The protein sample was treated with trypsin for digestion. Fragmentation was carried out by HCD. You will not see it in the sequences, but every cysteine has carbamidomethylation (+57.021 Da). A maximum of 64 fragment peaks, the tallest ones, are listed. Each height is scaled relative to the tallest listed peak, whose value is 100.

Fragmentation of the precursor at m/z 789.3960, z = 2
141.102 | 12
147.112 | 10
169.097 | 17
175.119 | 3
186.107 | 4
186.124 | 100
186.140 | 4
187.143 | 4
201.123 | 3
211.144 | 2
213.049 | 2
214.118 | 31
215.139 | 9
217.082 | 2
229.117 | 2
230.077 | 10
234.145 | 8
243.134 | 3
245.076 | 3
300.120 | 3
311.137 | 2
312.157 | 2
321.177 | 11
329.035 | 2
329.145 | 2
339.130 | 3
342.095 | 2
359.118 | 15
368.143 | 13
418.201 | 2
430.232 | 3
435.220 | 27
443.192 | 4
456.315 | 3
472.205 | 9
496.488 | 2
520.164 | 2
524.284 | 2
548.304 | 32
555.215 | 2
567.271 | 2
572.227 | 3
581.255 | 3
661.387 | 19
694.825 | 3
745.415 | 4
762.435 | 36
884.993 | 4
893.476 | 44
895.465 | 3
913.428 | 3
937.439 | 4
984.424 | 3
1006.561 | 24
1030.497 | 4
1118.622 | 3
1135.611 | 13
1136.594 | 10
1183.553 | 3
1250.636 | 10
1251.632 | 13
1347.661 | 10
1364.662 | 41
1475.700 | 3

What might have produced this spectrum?
#1 NVNDELMTLLNSSK: 99%

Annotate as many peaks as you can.
| m/z | ion |
|---|---|
| 186.124 | a2 |
| 893.476 | y8 |
| 1364.662 | y12 |
| 762.435 | y7 |
| 548.304 | y5 |
| 214.118 | b2 |
| 435.220 | y4 |
| 1006.561 | y9 |
| 661.387 | y6 |
| 359.118 | int(NDE) |
| 1251.632 | y11+i |
| 1135.611 | y10 |
| 321.177 | y3 |
| 230.077 | int(ND) |
| 147.112 | y1 |
| 1250.636 | y11 |
| 215.139 | int(TL) |
| 472.205 | int(NDEL) |
| 234.145 | y2 |
| 187.143 | int(TL-CO) |
| 745.415 | y7-NH3 |
| 443.192 | b4 |
| 245.076 | int(DE) |
| 243.134 | int(EL) |
| 572.227 | b5 |
| 217.082 | int(DE-CO) |
| 329.145 | int(VND) |
| 311.137 | b3-NH3 |

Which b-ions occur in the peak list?
b2, b4 and b5.